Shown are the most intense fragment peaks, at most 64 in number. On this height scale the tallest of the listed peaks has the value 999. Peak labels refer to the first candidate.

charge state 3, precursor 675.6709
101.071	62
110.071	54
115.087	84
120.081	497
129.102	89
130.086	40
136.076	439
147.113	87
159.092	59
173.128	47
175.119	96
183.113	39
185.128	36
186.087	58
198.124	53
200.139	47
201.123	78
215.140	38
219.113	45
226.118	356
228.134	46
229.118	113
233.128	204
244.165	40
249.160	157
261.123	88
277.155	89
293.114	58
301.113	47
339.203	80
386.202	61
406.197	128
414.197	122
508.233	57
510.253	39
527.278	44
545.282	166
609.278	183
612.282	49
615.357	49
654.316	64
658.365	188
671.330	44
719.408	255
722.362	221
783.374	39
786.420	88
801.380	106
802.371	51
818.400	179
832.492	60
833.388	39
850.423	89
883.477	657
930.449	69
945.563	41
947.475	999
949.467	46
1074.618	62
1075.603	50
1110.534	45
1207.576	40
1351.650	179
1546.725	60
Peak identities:
* 175.119 = y1 +R
* 508.233 = y3 +WM(ox)
* 609.278 = y4 +T
* 722.362 = y5 +I
* 850.423 = y6 +Q
* 947.475 = y7 +P
* 1110.534 = y8 +Y
* 1207.576 = y9 +P
* 229.118 = b2 +LD
* 414.197 = b4 +AN
* 527.278 = b5 +I
* 671.330 = b7 +SG
* 818.400 = b8 +F
* 545.282 = y4-CH4SO
* 658.365 = y5-CH4SO
* 786.420 = y6-CH4SO
* 833.388 = y6-NH3
* 883.477 = y7-CH4SO
* 930.449 = y7-NH3
* 510.253 = b5-NH3
* 654.316 = b7-NH3
* 801.380 = b8-NH3
* 201.123 = a2
* 386.202 = a4
* 186.087 = internal AN
* 198.124 = internal PQ-CO
* 200.139 = internal NI-CO
* 215.140 = internal IT
* 226.118 = internal PQ
* 228.134 = internal NI
* 233.128 = internal PY-CO
* 261.123 = internal PY
* 301.113 = internal DAN
* 339.203 = internal PQI
* 101.071 = imm(Q)
* 120.081 = imm(F)
* 136.076 = imm(Y)
* 159.092 = imm(W)
Match: LDANISGFPYPQITWM(ox)R (prob. 0.99)
Monoisotopic mass: 2023.9826 Da | Precursor mass error: +4.1 ppm | Explained intensity: 75% | Cleavages seen: 12 of 16 | Species: Danio rerio | Measured neutral mass: 2023.991 Da | Order not fixed by the main ion series: L1-D2, A3-N4, S6-G7, W15-M16

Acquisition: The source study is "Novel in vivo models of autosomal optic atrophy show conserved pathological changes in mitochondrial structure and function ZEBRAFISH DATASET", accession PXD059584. The biological material was derived from Danio rerio. 25 larval heads lysed in LYSE buffer with beads and sonication; iST kit (PreOmics) digestion; C18 nano-LC (Ultimate 3000 RSLCnano) on Q Exactive, HCD; MaxQuant label-free quantification. Sample details: material: larval heads. Peptides were generated by digestion with trypsin. Note that the instrument was Q Exactive. Fragments with a clear isotope pattern were recalculated as singly charged ions.